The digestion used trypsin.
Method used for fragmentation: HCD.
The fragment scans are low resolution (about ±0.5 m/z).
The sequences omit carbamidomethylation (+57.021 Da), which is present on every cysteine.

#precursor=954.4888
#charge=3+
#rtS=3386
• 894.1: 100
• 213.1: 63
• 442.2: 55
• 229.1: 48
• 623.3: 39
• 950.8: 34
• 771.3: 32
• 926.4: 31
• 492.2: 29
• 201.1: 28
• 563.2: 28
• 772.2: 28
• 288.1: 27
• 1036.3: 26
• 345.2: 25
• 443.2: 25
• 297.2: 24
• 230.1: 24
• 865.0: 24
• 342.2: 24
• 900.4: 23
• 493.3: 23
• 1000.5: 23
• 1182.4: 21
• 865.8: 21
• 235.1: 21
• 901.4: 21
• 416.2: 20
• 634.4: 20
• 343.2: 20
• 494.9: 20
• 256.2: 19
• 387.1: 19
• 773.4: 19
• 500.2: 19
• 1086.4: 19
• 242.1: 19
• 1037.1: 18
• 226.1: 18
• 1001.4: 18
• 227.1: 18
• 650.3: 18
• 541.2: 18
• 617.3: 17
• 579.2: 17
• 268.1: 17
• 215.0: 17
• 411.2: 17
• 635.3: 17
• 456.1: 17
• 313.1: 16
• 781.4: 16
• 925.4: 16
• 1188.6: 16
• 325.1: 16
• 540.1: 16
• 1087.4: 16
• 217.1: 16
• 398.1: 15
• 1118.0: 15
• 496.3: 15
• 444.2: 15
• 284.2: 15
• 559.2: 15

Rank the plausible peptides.
IVADTGAYATLGPAVLDFSVEHAAGPYR (high)

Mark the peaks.
m/z 213.1: b_2
m/z 256.2: a_3
m/z 284.2: b_3
m/z 492.2: y_4
m/z 500.2: b_5
m/z 563.2: y_5
m/z 617.3: y_6-NH3 or y_11++
m/z 634.4: y_6
m/z 771.3: y_7
m/z 781.4: y_14++
m/z 865.0: y_16++
m/z 900.4: y_8
m/z 1000.5: y_19++
m/z 1086.4: y_10
m/z 1087.4: y_10 iso1
m/z 1118.0: y_21++

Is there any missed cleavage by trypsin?
The peptide contains none.